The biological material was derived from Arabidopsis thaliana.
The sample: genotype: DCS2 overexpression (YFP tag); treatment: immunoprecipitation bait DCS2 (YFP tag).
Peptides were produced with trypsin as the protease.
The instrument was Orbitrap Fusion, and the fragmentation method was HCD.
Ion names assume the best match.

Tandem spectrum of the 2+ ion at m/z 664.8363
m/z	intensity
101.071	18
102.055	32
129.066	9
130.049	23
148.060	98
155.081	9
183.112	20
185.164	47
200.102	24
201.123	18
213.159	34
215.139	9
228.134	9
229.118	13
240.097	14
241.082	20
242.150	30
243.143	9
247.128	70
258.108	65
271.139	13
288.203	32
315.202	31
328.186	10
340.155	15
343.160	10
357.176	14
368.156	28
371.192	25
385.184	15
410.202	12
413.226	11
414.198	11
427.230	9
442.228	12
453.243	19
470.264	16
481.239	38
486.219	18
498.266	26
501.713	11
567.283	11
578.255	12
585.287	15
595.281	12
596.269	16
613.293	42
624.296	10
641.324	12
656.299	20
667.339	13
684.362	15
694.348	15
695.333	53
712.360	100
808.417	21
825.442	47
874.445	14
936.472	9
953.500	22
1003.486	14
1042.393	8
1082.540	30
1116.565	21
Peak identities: 148.06 (y1), 247.13 (y2), 129.07 (b2), 200.10 (b3), 271.14 (b4), 385.18 (b5), 498.27 (b6), 613.29 (b7), 712.36 (b8), 825.44 (b9), 953.50 (b10), 1082.54 (b11), 130.05 (y1-H2O), 229.12 (y2-H2O), 486.22 (y4-H2O), 368.16 (b5-NH3), 481.24 (b6-NH3), 595.28 (b7-H2O), 596.27 (b7-NH3), 694.35 (b8-H2O), 695.33 (b8-NH3), 808.42 (b9-NH3), 936.47 (b10-NH3), 101.07 (a2), 243.14 (a4), 684.36 (a8), 185.16 (VI-CO internal), 213.16 (VI internal), 228.13 (NL internal), 240.10 (QE-H2O internal), 242.15 (IQ internal), 258.11 (QE internal), 328.19 (LDV internal), 343.16 (NLD internal), 357.18 (QEV internal), 371.19 (IQE internal), 414.20 (ANLD internal), 442.23 (NLDV internal), 102.06 (imm. E)
Peptide call: AGAANLDVIQEVE
Assignment confidence: 99%
Modifications: none
Error: -2.9 ppm
Share of listed intensity explained: 74%
Cleavages seen: 11 of 12
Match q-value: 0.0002
Stretches of unproven order: A1-G2